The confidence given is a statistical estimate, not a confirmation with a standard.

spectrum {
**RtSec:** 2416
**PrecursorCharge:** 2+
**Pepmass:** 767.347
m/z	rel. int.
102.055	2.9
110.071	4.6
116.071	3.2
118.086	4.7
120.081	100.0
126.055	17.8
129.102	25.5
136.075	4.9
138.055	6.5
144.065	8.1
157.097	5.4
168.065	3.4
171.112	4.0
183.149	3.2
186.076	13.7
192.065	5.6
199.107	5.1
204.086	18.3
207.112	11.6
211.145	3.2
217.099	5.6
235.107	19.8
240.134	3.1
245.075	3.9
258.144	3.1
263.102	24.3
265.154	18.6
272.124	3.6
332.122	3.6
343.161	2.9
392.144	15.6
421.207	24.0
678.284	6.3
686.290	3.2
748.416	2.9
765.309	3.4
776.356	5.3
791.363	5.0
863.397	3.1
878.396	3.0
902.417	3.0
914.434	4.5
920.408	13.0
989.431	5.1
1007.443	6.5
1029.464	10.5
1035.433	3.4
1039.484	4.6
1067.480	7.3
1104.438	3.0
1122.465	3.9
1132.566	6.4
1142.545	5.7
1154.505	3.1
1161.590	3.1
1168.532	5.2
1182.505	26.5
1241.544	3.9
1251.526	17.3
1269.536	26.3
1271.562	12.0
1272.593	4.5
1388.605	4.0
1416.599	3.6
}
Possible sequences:
1. FDEIDRSGFDSFV [0.99]
Modified residues: none
Molecular formula: C69H96N16O24
Calculated monoisotopic mass: 1532.6783 Da
Explained intensity: 54%
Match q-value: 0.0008
Neutral mass: 1532.679 Da
Order not fixed by the main ion series: F1-D2, S7-G8
Assignments: 102.055 is Imm-E; 118.086 is y1; 120.081 is Imm-F; 235.107 is a2; 245.075 is internal-DE; 263.102 is b2; 265.154 is y2; 392.144 is b3; 776.356 is b6; 914.434 is y8; 920.408 is b8; 1029.464 is y9; 1039.484 is a9; 1067.480 is b9; 1142.545 is y10; 1154.505 is a10; 1182.505 is b10; 1241.544 is a11; 1251.526 is b11-18; 1269.536 is b11; 1388.605 is a12; 1416.599 is b12

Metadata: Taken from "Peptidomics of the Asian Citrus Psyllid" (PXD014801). organism=Diaphorina citri. Note that the peptides were measured with no protease digestion. The data come from Orbitrap Fusion Lumos.